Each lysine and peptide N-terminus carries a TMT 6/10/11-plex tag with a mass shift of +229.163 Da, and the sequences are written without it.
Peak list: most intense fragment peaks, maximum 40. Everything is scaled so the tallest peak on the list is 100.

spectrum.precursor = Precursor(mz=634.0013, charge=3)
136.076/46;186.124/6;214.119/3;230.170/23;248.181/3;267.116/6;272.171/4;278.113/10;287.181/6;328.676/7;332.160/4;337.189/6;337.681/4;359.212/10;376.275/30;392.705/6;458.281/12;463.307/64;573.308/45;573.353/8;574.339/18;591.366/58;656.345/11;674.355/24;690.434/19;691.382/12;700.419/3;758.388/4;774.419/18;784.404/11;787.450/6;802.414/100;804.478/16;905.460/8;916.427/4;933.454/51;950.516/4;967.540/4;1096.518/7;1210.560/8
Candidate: EVDTQMYNVQSK
Probability correct: 99%
PTMs: only the fixed ones
Precursor mass error: +0.4 ppm
Share of listed intensity explained: 91%
Cleavages seen: 11 of 11
Taxon: Drosophila melanogaster
Precursor neutral mass: 1898.982 Da
Assignments: imm. Y 136.076, int(NV-CO) 186.124, int(NV) 214.119, whole tag 230.170, int(YN) 278.113, y3-H2O^2 287.181, b1 359.212, y1 376.275, b2 458.281, y2 463.307, b3 573.308, y3-H2O 573.353, y3-NH3 574.339, y3 591.366, b4-H2O 656.345, b4 674.355, y4 690.434, a5 774.419, b5-H2O 784.404, y5-NH3 787.450, b5 802.414, y5 804.478, a6 905.460, b6-NH3 916.427, b6 933.454, y6-NH3 950.516, y6 967.540, b7 1096.518, b8 1210.560

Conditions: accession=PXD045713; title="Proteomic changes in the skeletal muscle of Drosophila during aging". The sample comes from Drosophila melanogaster. Experimental condition: run type: fraction series; strain: w1118; material: thorax (skeletal muscle), male; mixed conditions: age 1 week and 8 weeks; fraction: 10. Enzyme used for proteolysis: trypsin. Run on Orbitrap Fusion, fragmented with HCD.